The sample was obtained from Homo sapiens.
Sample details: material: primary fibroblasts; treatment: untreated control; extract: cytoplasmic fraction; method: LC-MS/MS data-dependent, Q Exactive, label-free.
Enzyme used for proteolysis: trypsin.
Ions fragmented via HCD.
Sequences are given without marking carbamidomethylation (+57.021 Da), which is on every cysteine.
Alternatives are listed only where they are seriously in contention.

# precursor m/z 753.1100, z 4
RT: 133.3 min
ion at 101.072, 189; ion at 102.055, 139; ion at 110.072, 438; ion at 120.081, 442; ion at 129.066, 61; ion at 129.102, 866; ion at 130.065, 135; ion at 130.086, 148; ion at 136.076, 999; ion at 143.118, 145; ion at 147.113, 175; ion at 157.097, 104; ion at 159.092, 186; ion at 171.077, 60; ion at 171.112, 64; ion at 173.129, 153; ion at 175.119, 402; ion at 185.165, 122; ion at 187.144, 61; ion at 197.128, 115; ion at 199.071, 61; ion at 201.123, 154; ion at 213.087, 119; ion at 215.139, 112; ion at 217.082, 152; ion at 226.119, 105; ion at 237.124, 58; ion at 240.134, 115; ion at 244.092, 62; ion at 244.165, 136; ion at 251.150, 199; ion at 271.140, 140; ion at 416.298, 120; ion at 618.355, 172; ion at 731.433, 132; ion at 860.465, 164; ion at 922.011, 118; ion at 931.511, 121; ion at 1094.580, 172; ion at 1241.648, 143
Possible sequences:
- VGNYETDTNSSVDQEKFYAELSDLKR selected as M+1, fairly high, 90%
Calculated mass: 3007.4047 Da | Bond coverage: 9 of 25 | Taxon: Homo sapiens | Order taken from the database: V1-G2, Y4-K16, A19-E20, S22-D23, L24-K25
Ions assigned: 101.072 Q immonium, 102.055 E immonium, 120.081 F immonium, 129.102 a2, 136.076 Y immonium, 157.097 b2, 173.129 internal-LS-CO, 175.119 y1, 199.071 internal-TD-H2O, 201.123 internal-LS, 217.082 internal-TD, 244.092 internal-DQ, 271.140 b3, 416.298 y3, 618.355 y5, 731.433 y6, 931.511 y8, 1094.580 y9, 1241.648 y10